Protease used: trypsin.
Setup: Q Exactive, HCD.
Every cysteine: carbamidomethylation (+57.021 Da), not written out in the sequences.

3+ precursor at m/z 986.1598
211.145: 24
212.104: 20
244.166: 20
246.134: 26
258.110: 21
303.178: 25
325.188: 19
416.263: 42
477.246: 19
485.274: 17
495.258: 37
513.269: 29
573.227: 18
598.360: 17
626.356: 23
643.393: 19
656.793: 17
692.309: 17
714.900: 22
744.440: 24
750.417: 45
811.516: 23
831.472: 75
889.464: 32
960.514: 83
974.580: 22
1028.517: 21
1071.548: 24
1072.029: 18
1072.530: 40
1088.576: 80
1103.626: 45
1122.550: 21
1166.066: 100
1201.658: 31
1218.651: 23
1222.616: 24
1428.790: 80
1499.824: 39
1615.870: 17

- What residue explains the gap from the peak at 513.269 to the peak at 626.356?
  The two peaks differ by 113.087; this matches leucine or isoleucine (L/I), residue mass 113.084.

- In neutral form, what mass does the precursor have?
  The expression (m/z − 1.00728) × 3 evaluates to 2955.458 Da.

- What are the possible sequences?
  {"TSGGPLISTSYDYDAPIDEYGLLRQPK": "99%"}

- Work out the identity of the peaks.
  * 211.145 = int. PL
* 212.104 = int. GGP
* 244.166 = y2
* 325.188 = int. GGPL
* 485.274 = a6
* 495.258 = b6-H2O
* 513.269 = b6
* 598.360 = a7
* 626.356 = b7
* 714.900 = y12 2+
* 750.417 = y13 2+
* 811.516 = y7
* 889.464 = y15 2+
* 974.580 = y8
* 1028.517 = y17 2+
* 1072.029 = y18 2+
* 1072.530 = y18 2+ M+1
* 1103.626 = y9
* 1122.550 = y19 2+
* 1166.066 = y20 2+
* 1218.651 = y10
* 1222.616 = y21 2+
* 1428.790 = y12
* 1499.824 = y13

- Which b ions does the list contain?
  b6 and b7.

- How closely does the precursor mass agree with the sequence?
  +2.5 ppm, based on a calculated m/z of 986.1573.

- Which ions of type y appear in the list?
  y2, y7, y8, y9, y10, y12, y13, y15, y17, y18, y19, y20 and y21.